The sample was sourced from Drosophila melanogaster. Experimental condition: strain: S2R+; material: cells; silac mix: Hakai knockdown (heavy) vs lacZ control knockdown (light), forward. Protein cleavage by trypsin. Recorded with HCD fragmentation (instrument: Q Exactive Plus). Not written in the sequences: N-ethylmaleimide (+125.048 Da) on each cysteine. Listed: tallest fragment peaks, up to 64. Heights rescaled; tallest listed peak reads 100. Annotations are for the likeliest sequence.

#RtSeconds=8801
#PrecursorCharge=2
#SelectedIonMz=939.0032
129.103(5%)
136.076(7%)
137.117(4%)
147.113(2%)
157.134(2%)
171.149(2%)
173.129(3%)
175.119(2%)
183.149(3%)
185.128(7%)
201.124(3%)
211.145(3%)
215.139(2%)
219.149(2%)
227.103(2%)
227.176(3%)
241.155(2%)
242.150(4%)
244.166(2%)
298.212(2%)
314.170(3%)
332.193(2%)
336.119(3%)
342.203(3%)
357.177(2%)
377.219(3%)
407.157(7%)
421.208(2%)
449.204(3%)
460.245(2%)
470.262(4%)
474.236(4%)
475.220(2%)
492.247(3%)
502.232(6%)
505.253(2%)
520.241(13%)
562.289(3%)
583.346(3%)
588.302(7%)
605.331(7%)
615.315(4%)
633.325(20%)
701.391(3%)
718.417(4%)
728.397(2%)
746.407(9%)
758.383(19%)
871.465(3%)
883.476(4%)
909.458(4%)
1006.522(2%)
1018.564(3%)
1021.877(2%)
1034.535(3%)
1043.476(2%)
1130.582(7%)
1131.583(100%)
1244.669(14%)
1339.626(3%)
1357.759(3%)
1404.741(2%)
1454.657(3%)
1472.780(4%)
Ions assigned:
y6: 758.383
y7: 871.465
y8: 1034.535
y9: 1131.583
y10: 1244.669
y11: 1357.759
y12: 1472.780
b2: 185.128
b3: 242.150
b5: 520.241
b6: 633.325
b7: 746.407
b9: 1006.522
b5-18: 502.232
b6-18: 615.315
b7-18: 728.397
a2: 157.134
a5: 492.247
a6: 605.331
a7: 718.417
int IP-28: 183.149
int IP: 211.145
int II: 227.176
int GYD: 336.119
int DII: 342.203
int AGYD: 407.157
int GYDI: 449.204
immonium Y: 136.076
Putative peptide: LAGYDIIPYIPNSFQR[Label:13C(6)15N(4)]
How sure: 0.90
Calculated monoisotopic mass: 1875.9759 Da
Mass error: +8.5 ppm
Share of listed intensity explained: 72%
Cleavages seen: 9 of 15
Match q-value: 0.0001
Protein's organism: Drosophila melanogaster
Order not fixed by the main ion series: L1-A2, P11-R16